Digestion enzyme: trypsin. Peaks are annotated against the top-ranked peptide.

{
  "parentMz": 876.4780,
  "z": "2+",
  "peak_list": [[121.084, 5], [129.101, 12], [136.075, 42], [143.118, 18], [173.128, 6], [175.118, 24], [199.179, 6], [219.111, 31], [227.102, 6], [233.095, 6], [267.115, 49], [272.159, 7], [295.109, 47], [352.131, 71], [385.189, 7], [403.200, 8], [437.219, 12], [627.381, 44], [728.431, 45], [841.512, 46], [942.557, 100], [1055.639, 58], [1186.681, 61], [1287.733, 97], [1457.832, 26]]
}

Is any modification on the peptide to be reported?
No, there is none to report.

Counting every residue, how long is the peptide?
Length: 15 residues.

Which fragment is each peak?
942.557 (y8), 1287.733 (y11), 352.131 (b3), 1186.681 (y10), 1055.639 (y9), 267.115 (a2), 295.109 (b2), 841.512 (y7), 728.431 (y6), 627.381 (y5), 136.075 (Y immonium), 1457.832 (y13), 175.118 (y1), 403.200 (internal MGIT), 272.159 (internal GIT), 233.095 (internal TM), 227.102 (internal PE)

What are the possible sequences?
YMGITMLTLTPEILR
Probability: 99%